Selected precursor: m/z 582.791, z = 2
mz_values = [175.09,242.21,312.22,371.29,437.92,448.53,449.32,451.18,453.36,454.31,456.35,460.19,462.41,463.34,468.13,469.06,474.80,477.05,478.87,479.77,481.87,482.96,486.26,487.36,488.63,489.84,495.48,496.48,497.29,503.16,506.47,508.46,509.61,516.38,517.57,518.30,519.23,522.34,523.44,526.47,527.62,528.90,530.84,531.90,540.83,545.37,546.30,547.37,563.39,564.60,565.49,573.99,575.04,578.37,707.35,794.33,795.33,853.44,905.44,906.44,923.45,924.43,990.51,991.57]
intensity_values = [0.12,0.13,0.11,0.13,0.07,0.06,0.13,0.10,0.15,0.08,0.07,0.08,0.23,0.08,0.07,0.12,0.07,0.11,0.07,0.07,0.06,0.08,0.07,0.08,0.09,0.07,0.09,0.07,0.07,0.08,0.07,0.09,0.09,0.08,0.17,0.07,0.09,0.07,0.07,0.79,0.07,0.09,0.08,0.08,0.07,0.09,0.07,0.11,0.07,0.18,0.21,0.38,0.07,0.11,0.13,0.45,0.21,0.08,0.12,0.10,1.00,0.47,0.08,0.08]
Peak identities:
175.09,y1+ +R
312.22,y2+ +H
449.32,y3+ +H
578.37,y4+ +E
707.35,y5+ +E
794.33,y6+ +S
923.45,y7+ +E
462.41,y7++
526.47,y8++ +K
242.21,b2+ +LK
371.29,b3+ +E
853.44,b7+
990.51,b8+ +H
905.44,y7-H2O+
453.36,y7-H2O++
573.99,p-H2O++
795.33,y6+ isotope
924.43,y7+ isotope
Sequence: LKESEEHHR
Confidence: confident
Other possibilities: none in contention
Theoretical neutral mass: 1163.5683 Da; Cleavages seen: 8 of 8; Precursor neutral mass: 1163.567 Da; Residues whose order the peaks leave open: none

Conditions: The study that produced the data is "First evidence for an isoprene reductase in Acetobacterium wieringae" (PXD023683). Experimental condition: organism: enrichment culture (Acetobacterium wieringae and Comamonas sp.); material: cells; medium: H2/bicarbonate minimal medium; treatment: no isoprene; time: 10 days. Digestion protease: trypsin. Spectra from Orbitrap Fusion Lumos, fragmentation method HCD. Low-resolution MS/MS; allow 0.5 m/z on fragment masses.